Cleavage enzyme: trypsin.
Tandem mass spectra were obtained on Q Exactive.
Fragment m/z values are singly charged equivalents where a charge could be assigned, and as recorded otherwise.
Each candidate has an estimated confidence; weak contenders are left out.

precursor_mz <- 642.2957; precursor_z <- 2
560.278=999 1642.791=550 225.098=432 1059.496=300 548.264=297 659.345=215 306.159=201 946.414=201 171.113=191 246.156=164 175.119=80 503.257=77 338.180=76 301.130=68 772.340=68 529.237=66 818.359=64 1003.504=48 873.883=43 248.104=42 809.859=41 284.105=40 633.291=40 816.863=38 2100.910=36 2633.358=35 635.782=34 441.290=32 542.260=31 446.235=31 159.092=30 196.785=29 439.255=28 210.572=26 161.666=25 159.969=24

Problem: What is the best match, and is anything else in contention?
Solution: SHLQYFSDMR
Estimated confidence: 99%

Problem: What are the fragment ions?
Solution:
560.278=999 [?] 1642.791=550 [?] 225.098=432 [b2] 1059.496=300 [y8] 548.264=297 [?] 659.345=215 [?] 306.159=201 [y2] 946.414=201 [y7] 171.113=191 [?] 246.156=164 [?] 175.119=80 [y1] 503.257=77 [?] 338.180=76 [b3] 301.130=68 [?] 772.340=68 [?] 529.237=66 [?] 818.359=64 [y6] 1003.504=48 [?] 873.883=43 [?] 248.104=42 [?] 809.859=41 [?] 284.105=40 [?] 633.291=40 [prec-H2O²⁺] 816.863=38 [?] 2100.910=36 [?] 2633.358=35 [?] 635.782=34 [?] 441.290=32 [?] 542.260=31 [?] 446.235=31 [?] 159.092=30 [?] 196.785=29 [?] 439.255=28 [?] 210.572=26 [?] 161.666=25 [?] 159.969=24 [?]

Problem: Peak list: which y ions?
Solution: y1, y2, y6, y7 and y8.

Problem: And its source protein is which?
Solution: WD repeat-containing protein 44 (sym-4, G5EEV4), residues 648 to 657.

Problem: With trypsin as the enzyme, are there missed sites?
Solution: None were missed.